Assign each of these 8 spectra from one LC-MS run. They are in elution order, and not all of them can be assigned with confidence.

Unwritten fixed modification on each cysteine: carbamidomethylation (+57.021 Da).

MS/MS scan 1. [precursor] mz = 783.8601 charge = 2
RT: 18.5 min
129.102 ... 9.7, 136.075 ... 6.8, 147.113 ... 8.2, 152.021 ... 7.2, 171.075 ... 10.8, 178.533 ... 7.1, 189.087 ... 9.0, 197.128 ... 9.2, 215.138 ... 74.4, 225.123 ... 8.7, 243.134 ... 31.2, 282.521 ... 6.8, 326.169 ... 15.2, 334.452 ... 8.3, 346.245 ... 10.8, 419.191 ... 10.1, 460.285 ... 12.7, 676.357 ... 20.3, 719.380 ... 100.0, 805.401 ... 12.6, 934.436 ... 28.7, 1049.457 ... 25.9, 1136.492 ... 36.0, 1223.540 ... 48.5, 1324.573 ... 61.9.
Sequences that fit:
  ELTSSDEETDNAKK (confidence 99%)
PTMs: none
Cleavages seen: 10 of 13
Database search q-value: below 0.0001
Source protein: Disco-interacting protein 2 homolog B,Disco-interacting protein 2 homolog C,Disco-interacting protein 2 homolog A,Disco-interacting protein 2,Disco-interacting protein 2 homolog B-A (MEDL_26089, A0A8S3RZ38)
Position in protein: 870-883
Assignments: {"y1-18": 129.102, "y1": 147.113, "internal TS-18": 171.075, "internal TS": 189.087, "a2": 215.138, "b2-18": 225.123, "b2": 243.134, "b3-18": 326.169, "y3": 346.245, "y4": 460.285, "y6": 676.357, "y7": 805.401, "y8": 934.436, "y9": 1049.457, "y10": 1136.492, "y11": 1223.540, "y12": 1324.573}

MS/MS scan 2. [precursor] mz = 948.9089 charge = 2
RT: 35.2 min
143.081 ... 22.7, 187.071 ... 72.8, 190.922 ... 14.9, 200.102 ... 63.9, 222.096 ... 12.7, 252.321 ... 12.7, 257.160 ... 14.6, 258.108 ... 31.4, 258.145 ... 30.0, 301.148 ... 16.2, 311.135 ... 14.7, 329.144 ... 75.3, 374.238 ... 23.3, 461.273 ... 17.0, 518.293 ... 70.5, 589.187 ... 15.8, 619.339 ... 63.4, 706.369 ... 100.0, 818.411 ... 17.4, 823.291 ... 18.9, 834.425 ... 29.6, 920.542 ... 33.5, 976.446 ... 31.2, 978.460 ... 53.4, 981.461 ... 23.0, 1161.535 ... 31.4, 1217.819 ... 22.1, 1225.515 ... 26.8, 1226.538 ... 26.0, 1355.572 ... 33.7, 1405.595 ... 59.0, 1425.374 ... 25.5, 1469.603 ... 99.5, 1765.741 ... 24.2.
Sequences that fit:
  AAGEVDEDEM(+15.99)QSTGSVQK (confidence 99%)
PTMs: oxidation on M10
Cleavages seen: 11 of 17
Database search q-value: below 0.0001
Source protein: Coatomer subunit beta (MEDL_36362, A0A8S3SQH0)
Position in protein: 520-537
Assignments: {"b2": 143.081, "internal GE": 187.071, "b3": 200.102, "y2-18": 257.160, "internal AGE": 258.108, "y2-17": 258.145, "a4": 301.148, "b4-18": 311.135, "b4": 329.144, "y3": 374.238, "y4": 461.273, "y5": 518.293, "y6": 619.339, "y7": 706.369, "y8": 834.425, "y9": 981.461, "y11-64": 1161.535, "y13-64": 1405.595, "y13": 1469.603}

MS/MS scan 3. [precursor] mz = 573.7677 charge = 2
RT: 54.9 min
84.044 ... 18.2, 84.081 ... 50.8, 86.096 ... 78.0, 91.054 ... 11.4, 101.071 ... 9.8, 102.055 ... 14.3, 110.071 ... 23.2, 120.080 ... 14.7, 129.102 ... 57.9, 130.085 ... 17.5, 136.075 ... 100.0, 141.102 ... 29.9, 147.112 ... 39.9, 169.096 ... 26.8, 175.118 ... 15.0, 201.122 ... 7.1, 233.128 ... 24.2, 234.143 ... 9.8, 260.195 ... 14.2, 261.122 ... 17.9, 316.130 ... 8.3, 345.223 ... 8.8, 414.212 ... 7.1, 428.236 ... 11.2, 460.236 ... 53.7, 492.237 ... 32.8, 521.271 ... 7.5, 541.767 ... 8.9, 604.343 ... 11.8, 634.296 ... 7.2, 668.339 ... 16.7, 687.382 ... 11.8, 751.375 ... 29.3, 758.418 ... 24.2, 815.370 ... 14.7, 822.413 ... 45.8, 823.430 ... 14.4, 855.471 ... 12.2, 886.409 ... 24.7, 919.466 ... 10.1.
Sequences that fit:
  YPAM(+15.99)FNM(+15.99)IK (confidence 99%)
PTMs: oxidation on M4 and oxidation on M7
Cleavages seen: 7 of 8
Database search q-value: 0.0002
Source protein: Adenosylhomocysteinase (MEDL_33591, A0A8S3SIQ8)
Position in protein: 164-172
Assignments: {"immonium K-17": 84.081, "immonium L/I": 86.096, "immonium F": 120.080, "y1-18": 129.102, "y1-17": 130.085, "immonium Y": 136.075, "internal PA-28": 141.102, "y1": 147.112, "internal PA": 169.096, "a2": 233.128, "y2": 260.195, "b2": 261.122, "internal PAM(+15.99)": 316.130, "y8-64^2": 460.236, "y8^2": 492.237, "y4": 521.271, "parent-64^2": 541.767, "y5-64": 604.343, "y5": 668.339, "y6-64": 751.375, "y6": 815.370, "y7-64": 822.413, "y7": 886.409, "y8-64": 919.466}

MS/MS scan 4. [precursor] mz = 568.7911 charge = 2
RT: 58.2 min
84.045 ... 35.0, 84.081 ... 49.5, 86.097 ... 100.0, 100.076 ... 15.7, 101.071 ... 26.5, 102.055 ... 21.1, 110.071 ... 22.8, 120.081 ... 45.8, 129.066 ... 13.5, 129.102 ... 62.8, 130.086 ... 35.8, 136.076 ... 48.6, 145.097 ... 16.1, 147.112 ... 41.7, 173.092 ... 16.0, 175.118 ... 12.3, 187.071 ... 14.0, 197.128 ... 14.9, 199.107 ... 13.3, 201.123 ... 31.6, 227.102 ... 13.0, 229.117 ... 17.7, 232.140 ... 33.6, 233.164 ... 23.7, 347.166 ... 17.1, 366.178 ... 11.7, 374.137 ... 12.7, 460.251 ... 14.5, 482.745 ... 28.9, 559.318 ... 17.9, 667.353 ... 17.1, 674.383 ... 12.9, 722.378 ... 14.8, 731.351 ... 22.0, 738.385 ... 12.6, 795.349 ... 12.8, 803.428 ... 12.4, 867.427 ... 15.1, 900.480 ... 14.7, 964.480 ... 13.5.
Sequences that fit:
  ATPEM(+15.99)ISMIK (confidence 55%)
  ATPEMISM(+15.99)IK (confidence 35%)
Same sequence; the site is what is uncertain.
Assignments for the leading candidate: {"immonium E-18": 84.045, "immonium K-17": 84.081, "immonium L/I": 86.097, "immonium E": 102.055, "y1-18": 129.102, "y1-17": 130.086, "a2": 145.097, "y1": 147.112, "b2": 173.092, "internal PEM(+15.99)": 374.137, "y8^2": 482.745, "y6-64": 674.383, "y6": 738.385, "y7-64": 803.428, "y7": 867.427, "y8-64": 900.480, "y8": 964.480}

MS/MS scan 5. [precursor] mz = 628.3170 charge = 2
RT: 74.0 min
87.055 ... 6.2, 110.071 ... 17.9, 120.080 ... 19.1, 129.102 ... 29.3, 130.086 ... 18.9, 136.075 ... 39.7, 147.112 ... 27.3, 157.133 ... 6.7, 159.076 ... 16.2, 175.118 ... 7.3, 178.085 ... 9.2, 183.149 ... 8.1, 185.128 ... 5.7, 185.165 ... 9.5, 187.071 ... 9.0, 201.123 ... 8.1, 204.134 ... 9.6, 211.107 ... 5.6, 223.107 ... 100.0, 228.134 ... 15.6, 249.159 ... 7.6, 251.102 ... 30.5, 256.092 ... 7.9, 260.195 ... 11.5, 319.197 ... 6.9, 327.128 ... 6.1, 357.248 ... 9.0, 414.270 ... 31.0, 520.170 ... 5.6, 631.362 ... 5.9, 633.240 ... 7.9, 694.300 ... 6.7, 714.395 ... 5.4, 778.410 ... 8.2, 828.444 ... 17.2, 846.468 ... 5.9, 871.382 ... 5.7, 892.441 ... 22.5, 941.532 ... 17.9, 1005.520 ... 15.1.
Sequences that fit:
  SYLNM(+15.99)EEILK (confidence 99%)
PTMs: oxidation on M5
Cleavages seen: 6 of 9
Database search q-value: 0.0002
Source protein: propionyl-CoA carboxylase (MEDL_16822, A0A8S3R5Q7)
Position in protein: 73-82
Assignments: {"immonium N": 87.055, "y1-18": 129.102, "y1-17": 130.086, "immonium Y": 136.075, "y1": 147.112, "a2": 223.107, "internal LN": 228.134, "b2": 251.102, "y2": 260.195, "internal NM(+15.99)EE": 520.170, "y5": 631.362, "y6": 778.410, "y7-64": 828.444, "y7": 892.441, "y8-64": 941.532, "y8": 1005.520}

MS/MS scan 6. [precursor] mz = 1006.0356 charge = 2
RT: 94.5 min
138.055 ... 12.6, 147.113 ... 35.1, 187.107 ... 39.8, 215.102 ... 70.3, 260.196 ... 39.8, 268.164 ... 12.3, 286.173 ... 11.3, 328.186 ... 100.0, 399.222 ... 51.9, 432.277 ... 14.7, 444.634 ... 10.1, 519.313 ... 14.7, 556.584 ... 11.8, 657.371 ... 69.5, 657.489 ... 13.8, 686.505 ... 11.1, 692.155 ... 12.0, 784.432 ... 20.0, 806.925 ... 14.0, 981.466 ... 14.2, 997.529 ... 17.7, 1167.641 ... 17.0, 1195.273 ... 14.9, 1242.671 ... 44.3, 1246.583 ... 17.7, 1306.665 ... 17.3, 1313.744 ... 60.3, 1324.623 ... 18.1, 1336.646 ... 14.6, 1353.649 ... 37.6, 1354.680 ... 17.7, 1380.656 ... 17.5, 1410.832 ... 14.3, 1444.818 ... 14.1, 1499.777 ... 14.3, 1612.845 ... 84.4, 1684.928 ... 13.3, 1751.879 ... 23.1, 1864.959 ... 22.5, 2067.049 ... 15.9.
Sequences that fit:
  DVLAPSDGPREELISTAIK (confidence 90%)
PTMs: none
Cleavages seen: 8 of 18
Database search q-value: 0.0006
Source protein: Peroxisomal membrane protein PEX14 (MEDL_43298, A0A8S3TNN7)
Position in protein: 14-32
Assignments: {"y1": 147.113, "a2": 187.107, "b2": 215.102, "y2": 260.196, "internal TAI-18": 268.164, "internal TAI": 286.173, "b3": 328.186, "b4": 399.222, "y4": 432.277, "y5": 519.313, "y12^2": 657.371, "y15^2": 806.925, "parent-17^2": 997.529, "y12": 1313.744, "y15": 1612.845, "b17": 1751.879, "b18": 1864.959}

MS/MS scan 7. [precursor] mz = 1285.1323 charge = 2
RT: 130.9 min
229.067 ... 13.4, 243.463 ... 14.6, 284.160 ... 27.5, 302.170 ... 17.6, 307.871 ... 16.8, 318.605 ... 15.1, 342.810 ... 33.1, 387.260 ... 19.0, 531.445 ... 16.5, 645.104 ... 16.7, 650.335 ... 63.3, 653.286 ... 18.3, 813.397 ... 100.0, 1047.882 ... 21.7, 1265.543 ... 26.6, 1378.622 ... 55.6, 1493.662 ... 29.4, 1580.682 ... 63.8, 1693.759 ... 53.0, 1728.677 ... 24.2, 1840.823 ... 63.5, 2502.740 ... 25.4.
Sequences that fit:
  STLINSLFLSDLYSSDYPGPSHR (confidence 90%)
PTMs: none
Cleavages seen: 9 of 22
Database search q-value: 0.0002
Source protein: SEPT7 (MEDL_45425, A0A8S3TVI5)
Position in protein: 255-277
Assignments: {"b3-18": 284.160, "b3": 302.170, "y6": 650.335, "y7": 813.397, "y11": 1265.543, "y12": 1378.622, "y13": 1493.662, "y14": 1580.682, "y15": 1693.759, "y16": 1840.823}

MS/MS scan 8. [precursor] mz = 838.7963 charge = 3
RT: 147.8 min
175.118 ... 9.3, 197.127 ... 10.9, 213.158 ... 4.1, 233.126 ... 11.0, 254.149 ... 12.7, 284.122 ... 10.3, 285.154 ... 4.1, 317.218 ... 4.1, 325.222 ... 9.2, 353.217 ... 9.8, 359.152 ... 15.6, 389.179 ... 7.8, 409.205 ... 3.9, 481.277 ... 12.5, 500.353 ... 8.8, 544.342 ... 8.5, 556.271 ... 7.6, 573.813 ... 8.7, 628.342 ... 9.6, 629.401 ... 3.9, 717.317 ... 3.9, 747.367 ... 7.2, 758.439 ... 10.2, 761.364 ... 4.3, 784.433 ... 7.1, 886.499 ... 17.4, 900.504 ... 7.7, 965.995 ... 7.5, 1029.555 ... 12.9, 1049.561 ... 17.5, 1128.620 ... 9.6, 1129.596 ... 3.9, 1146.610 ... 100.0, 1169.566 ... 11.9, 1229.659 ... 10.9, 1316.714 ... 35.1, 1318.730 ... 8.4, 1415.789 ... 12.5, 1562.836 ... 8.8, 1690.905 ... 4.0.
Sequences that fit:
  DSVGLPVGVQFVGLPYQEELVLR (confidence 90%)
PTMs: none
Cleavages seen: 12 of 22
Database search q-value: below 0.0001
Source protein: fatty acid amide hydrolase (MEDL_8527, A0A8S3QFF5)
Position in protein: 556-578
Assignments: {"y1": 175.118, "internal PV": 197.127, "internal LV": 213.158, "internal PVG": 254.149, "b3-18": 284.122, "internal GVQ": 285.154, "internal PVGV": 353.217, "b4": 359.152, "internal PVGVQ": 481.277, "y4": 500.353, "y9^2": 573.813, "internal PVGVQF": 628.342, "y5": 629.401, "y6": 758.439, "y7": 886.499, "y8": 1049.561, "y9-18": 1128.620, "y9-17": 1129.596, "y9": 1146.610, "y11": 1316.714, "y12": 1415.789, "y13": 1562.836, "y14": 1690.905}
Probably co-isolated: WTTDNVLNTEITVEDQIVQGLK (3+, m/z 839.44): y3 317.218, b3 389.179, y5 544.342, b6 717.317, y9 1029.555

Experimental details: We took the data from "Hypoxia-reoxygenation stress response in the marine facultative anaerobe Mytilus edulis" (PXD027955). Source organism: Mytilus edulis. Sample conditions: material: digestive gland mitochondria; extract: phosphoprotein enrichment; treatment: normoxic control. Protein cleavage by trypsin. For these measurements the instrument was Q Exactive.